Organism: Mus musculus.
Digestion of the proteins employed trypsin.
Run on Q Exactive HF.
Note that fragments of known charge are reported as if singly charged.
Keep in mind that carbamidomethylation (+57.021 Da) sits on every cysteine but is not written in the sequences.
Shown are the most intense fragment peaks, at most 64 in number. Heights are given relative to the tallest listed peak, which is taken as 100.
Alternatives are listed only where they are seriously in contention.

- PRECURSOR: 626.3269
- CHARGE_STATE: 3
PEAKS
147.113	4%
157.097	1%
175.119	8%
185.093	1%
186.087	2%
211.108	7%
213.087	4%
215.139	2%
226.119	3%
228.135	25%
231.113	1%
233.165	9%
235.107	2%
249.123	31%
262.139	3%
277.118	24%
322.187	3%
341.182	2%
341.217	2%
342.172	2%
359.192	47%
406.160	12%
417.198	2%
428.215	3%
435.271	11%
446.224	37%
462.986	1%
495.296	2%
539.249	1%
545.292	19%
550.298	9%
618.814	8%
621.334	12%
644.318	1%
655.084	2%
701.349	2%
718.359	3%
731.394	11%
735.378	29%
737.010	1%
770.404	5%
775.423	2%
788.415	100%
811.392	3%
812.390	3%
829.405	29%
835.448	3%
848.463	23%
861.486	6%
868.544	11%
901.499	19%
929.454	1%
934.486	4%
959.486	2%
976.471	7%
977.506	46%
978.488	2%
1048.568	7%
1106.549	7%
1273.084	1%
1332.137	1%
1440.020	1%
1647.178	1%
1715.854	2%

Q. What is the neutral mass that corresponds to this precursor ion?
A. 1875.959 Da, from (m/z − 1.00728) × 3.

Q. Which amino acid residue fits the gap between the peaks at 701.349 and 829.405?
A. The two peaks differ by 128.056; this matches glutamine (Q), residue mass 128.059.

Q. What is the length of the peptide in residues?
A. Number of residues: 18.

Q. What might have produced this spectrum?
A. VQISDTGQFLGSVVSPDK, 0.99

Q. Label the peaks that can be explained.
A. 147.113: y1, 157.097: int(SP-CO), 185.093: int(SP), 186.087: int(GQ), 211.108: b2-NH3, 213.087: int(PD), 228.135: b2, 262.139: y2, 341.182: y3-H2O, 341.217: b3, 359.192: y3, 417.198: int(ISDT), 428.215: y4-H2O, 446.224: y4, 545.292: y5, 701.349: b7, 731.394: y7, 770.404: y8-H2O, 788.415: y8, 811.392: b8-H2O, 829.405: b8, 901.499: y9, 976.471: b9, 1048.568: y10

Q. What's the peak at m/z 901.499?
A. m/z: 901.499 | Ion: y9 | Description: the last 9 residues (LGSVVSPDK), charge 1+

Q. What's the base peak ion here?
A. The ion observed at m/z 788.415 is y8. It represents the last 8 residues (GSVVSPDK), charge 1+.

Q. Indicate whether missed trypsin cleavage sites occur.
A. Count: 0.